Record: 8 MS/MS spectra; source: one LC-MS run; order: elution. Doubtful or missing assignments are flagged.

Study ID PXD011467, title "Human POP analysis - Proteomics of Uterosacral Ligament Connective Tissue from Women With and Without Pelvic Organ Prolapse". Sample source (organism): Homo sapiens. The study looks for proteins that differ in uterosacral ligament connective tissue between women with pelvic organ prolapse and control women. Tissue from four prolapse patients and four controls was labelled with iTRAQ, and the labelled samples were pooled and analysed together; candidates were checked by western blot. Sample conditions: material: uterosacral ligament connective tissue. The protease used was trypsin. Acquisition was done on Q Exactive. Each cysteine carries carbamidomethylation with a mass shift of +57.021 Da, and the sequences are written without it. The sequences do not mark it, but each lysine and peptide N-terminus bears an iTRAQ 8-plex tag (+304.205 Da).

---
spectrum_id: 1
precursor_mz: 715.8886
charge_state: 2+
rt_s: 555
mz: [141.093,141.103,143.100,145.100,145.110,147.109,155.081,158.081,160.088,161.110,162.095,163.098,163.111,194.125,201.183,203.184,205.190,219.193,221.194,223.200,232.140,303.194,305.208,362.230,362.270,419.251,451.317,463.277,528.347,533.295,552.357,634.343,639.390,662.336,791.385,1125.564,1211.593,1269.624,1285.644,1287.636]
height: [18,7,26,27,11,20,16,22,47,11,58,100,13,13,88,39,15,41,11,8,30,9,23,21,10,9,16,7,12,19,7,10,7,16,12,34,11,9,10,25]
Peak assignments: 451.317 y1+ +K, 552.357 y2+ +T, 639.390 y3+ +S, 362.230 b1+ +G, 419.251 b2+ +G, 533.295 b3+ +N, 662.336 b4+ +E, 791.385 b5+ +E, 634.343 a4+, 305.208 cleaved tag
Proposed sequence: GGNEESTK isolated at M+1 (prob. 90%)
Mods: only the fixed ones | Bonds covered: 7 of 7 | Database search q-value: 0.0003 | Neutral mass: 1429.763 Da (M+1 peak)

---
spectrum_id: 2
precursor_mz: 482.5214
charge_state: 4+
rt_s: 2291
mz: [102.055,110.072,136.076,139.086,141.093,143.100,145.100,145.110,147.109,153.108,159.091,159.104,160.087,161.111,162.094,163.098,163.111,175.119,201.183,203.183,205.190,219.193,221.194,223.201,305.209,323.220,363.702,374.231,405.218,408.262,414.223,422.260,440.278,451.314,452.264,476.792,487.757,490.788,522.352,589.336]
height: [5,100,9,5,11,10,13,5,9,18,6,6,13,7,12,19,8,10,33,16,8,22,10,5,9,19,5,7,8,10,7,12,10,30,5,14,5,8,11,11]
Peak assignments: 451.314 y1+ +K, 522.352 y2+ +A, 589.336 b2+ +FH, 363.702 b3++ +H, 414.223 b4++ +T, 487.757 b5++ +F, 374.231 y4-NH3++, 405.218 b4-H2O++, 102.055 imm. E, 110.072 imm. H, 305.209 cleaved tag
Proposed sequence: FHHTFSTEIAK isolated at M+1 (prob. 99%)
Mods: only the fixed ones | Bonds covered: 6 of 10 | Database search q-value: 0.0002 | Neutral mass: 1926.056 Da (M+1 peak)

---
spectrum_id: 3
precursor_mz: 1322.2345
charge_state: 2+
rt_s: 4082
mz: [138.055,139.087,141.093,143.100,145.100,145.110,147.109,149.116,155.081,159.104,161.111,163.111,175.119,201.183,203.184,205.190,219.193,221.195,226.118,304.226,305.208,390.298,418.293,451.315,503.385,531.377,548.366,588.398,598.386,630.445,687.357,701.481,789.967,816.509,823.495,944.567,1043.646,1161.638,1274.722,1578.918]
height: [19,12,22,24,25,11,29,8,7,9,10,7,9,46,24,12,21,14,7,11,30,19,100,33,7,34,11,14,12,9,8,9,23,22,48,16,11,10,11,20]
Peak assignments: 451.315 y1+ +K, 598.386 y2+ +F, 823.495 y5+ +PGA, 418.293 b1+ +I, 531.377 b2+ +I, 588.398 b3+ +G, 701.481 b4+ +L, 816.509 b5+ +D, 944.567 b6+ +Q, 1043.646 b7+ +V, 390.298 a1+, 503.385 a2+, 155.081 internal-PG, 226.118 internal-PGA, 305.208 cleaved tag
Proposed sequence: IIGLDQVAGM(+15.99)SETALPGAFK isolated at M+1 (prob. 98%)
Mods: oxidation on M10 | Bonds covered: 10 of 19 | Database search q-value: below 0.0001 | Neutral mass: 2642.454 Da (M+1 peak)

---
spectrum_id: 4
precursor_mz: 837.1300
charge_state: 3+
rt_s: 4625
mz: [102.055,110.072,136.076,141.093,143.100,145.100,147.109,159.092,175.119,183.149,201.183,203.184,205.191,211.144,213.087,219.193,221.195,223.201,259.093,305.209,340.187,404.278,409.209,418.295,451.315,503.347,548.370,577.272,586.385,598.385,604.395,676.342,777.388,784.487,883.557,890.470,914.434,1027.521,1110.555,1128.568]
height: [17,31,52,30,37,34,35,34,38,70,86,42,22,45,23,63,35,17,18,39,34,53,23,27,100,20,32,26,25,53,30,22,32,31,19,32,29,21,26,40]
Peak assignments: 451.315 y1+ +K, 598.385 y2+ +F, 784.487 y4+ +SV, 883.557 y5+ +V, 914.434 b5+, 1027.521 b6+ +L, 1128.568 b7+ +T, 1110.555 b7-H2O+, 340.187 internal-PIE, 102.055 imm. E, 136.076 imm. Y, 305.209 cleaved tag
Proposed sequence: TYTDELTPIESAVSVFK isolated at M+1 (prob. 90%)
Mods: only the fixed ones | Bonds covered: 7 of 16 | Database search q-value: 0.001 | Neutral mass: 2508.368 Da (M+1 peak)

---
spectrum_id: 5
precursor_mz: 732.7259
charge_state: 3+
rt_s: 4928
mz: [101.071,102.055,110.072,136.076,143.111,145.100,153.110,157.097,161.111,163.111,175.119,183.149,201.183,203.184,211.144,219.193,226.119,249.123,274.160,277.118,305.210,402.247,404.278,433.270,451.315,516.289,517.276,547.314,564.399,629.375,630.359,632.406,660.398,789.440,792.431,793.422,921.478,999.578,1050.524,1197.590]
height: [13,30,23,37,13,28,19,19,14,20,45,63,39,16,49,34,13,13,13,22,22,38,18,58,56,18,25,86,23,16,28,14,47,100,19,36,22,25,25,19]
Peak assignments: 175.119 y1+ +R, 402.247 y3+ +NL, 517.276 y4+ +N(+0.98), 630.359 y5+ +I, 793.422 y6+ +Y, 921.478 y7+ +Q, 1050.524 y8+ +E, 1197.590 y9+ +F, 433.270 b1+ +Q, 547.314 b2+ +N, 660.398 b3+ +L, 789.440 b4+ +E, 999.578 b6+ +PL, 632.406 a3+, 183.149 internal-PL-CO, 211.144 internal-PL, 249.123 internal-FE-CO, 277.118 internal-FE, 101.071 imm. Q, 102.055 imm. E, 136.076 imm. Y
Proposed sequence: QNLEPLFEQYIN(+0.98)NLR (prob. 90%) or QNLEPLFEQ(+0.98)YINNLR (prob. 5%)
Mods: deamidation on N12 | Error: +1.3 ppm | Bonds covered: 12 of 14 | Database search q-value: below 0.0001 | Neutral mass: 2195.156 Da

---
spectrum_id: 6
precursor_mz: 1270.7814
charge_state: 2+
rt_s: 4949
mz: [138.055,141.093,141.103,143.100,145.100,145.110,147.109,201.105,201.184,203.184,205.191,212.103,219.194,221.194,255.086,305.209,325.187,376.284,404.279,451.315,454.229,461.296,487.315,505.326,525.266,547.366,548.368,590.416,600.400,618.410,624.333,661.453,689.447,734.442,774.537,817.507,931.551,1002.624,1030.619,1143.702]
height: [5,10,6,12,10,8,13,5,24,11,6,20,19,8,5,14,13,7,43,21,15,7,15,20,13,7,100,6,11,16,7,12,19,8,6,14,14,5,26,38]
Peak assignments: 451.315 y1+ +K, 548.368 y2+ +P, 661.453 y3+ +L, 774.537 y4+ +L, 404.279 b1+ +V, 505.326 b2+ +T, 618.410 b3+ +I, 689.447 b4+ +A, 817.507 b5+ +Q, 931.551 b7+ +GG, 1030.619 b8+ +V, 1143.702 b9+ +L, 487.315 b2-H2O+, 600.400 b3-H2O+, 376.284 a1+, 590.416 a3+, 1002.624 a8+, 212.103 internal-PN, 325.187 internal-LPN, 454.229 internal-PNIQ(+0.98), 525.266 internal-PNIQ(+0.98)A, 624.333 internal-PNIQ(+0.98)AV, 305.209 cleaved tag
Proposed sequence: VTIAQGGVLPNIQ(+0.98)AVLLPK (prob. 55%) or VTIAQGGVLPNIQAVLLPK isolated at M+1 (prob. 35%) or VTIAQGGVLPN(+0.98)IQAVLLPK (prob. 5%)
Neutral mass: 2539.548 Da

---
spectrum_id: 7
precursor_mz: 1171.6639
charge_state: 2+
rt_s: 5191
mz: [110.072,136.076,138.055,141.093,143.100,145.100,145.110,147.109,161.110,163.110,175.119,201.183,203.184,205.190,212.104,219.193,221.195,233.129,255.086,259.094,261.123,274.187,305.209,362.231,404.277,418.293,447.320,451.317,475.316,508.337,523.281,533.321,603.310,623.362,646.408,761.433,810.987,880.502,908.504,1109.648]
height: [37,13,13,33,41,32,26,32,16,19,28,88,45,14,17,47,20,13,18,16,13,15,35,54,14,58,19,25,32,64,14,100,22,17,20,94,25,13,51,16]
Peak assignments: 451.317 y1+ +K, 508.337 y2+ +G, 623.362 y3+ +D, 1109.648 y7+, 418.293 b1+ +L, 533.321 b2+ +D, 646.408 b3+ +L, 761.433 b4+ +D, 908.504 b5+ +F, 880.502 a5+, 136.076 imm. Y, 305.209 cleaved tag
Proposed sequence: LDLDFPNLPYLLDGK isolated at M+1 (prob. 98%)
Mods: only the fixed ones | Bonds covered: 9 of 14 | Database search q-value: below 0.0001 | Neutral mass: 2341.313 Da (M+1 peak)

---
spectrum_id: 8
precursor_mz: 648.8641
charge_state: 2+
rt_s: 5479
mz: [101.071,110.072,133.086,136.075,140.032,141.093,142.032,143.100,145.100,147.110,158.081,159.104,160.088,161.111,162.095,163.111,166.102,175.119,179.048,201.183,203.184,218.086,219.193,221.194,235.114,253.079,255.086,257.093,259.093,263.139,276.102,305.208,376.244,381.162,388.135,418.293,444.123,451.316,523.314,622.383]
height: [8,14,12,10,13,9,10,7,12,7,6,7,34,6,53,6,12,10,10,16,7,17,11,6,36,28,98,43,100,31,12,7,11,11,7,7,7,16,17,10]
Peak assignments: no ion series assigned
Proposed sequence: no peptide assigned
Neutral mass: 1295.714 Da